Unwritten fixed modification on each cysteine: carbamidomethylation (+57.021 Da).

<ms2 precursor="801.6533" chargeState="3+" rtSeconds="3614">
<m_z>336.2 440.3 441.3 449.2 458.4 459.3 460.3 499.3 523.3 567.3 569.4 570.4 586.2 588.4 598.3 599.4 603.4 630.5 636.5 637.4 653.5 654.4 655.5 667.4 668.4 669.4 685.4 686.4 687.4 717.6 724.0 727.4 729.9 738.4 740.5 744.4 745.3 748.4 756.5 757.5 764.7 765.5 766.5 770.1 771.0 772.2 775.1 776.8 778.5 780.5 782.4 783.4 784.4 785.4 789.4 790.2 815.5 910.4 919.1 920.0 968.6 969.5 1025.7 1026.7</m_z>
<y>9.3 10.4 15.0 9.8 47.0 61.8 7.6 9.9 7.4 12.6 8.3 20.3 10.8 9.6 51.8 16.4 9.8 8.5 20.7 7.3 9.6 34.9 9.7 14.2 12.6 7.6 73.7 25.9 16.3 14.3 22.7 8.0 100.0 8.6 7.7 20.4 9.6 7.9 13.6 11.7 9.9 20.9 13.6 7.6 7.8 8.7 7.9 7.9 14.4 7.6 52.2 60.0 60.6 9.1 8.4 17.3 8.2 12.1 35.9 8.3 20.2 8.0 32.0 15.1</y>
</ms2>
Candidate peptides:
1. SEHNVCQDIDECTAGTHNCR	99%
Molecular formula: C91H143N33O38S3
Monoisotopic mass: 2401.9434 Da
Source protein: EGF-containing fibulin-like extracellular matrix protein 1 (EFEMP1, Q12805)
Location: 166-185
Organism: Homo sapiens
Measured neutral mass: 2401.938 Da
Termini: one end was not made by the enzyme
Order taken from the database: S1-E2, C6-Q7, I9-D10, E11-T13, A14-T16, N18-R20
What each peak is: 729.9 is y18+++; 919.1 is y15++; 1025.7 is y17++; 744.4 is y6 or b12++; 968.6 is y16++; 717.6 is y12++; 567.3 is b5; 586.2 is y4; 449.2 is y3; 603.4 is y10++; 815.5 is y7; 775.1 is y13++

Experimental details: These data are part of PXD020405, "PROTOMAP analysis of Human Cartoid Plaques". The sample is from Homo sapiens. Recorded for this sample: material: carotid atherosclerotic plaque tissue; clinical group: carotid atherosclerosis; method: SDS-PAGE in-gel tryptic digest, label-free LC-MS/MS; fraction: gel band 9. Proteins were cut into peptides with trypsin. The experiment used CID for fragmentation. Fragments were measured at unit resolution, so match them within 0.5 m/z.